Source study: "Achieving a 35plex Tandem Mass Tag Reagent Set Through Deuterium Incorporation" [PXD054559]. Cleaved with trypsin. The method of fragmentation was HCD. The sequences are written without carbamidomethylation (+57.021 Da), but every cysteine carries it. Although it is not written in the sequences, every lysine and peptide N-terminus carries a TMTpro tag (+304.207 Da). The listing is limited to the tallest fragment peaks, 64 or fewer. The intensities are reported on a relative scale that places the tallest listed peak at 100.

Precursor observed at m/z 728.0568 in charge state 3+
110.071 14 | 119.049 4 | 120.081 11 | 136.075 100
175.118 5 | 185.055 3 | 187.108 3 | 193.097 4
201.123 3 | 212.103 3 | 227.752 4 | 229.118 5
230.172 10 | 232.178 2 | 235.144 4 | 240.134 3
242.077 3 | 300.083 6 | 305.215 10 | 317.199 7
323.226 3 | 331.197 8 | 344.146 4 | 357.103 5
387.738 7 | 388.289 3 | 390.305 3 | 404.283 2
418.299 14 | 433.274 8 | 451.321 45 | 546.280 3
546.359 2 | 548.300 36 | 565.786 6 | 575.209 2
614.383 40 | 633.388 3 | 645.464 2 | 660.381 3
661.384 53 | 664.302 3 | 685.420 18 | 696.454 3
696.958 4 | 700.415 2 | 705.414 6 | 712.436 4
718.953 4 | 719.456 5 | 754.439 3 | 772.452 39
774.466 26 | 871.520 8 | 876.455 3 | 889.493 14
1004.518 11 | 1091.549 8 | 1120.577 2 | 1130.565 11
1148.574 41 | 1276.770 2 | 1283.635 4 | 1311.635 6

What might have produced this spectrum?
QDILDDSGYVSAYK (secure)

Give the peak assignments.
imm(Y) 136.075
int. VS 187.108
int. DI-CO 201.123
int. DI 229.118
cleaved tag 305.215
int. LDD 344.146
b1 433.274
y1 451.321
b2 548.300
y2 614.383
a3 633.388
b3 661.384
y3 685.420
y4-H2O 754.439
y4 772.452
b4 774.466
y5 871.520
b5 889.493
b6 1004.518
b7 1091.549
a8 1120.577
b8-H2O 1130.565
b8 1148.574
a9 1283.635
b9 1311.635

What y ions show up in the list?
y1, y2, y3, y4 and y5.

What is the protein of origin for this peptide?
Tubulin polymerization-promoting protein family member 3 (TPPP3, Q9BW30), residues 152 to 165.

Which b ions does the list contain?
b1, b2, b3, b4, b5, b6, b7, b8 and b9.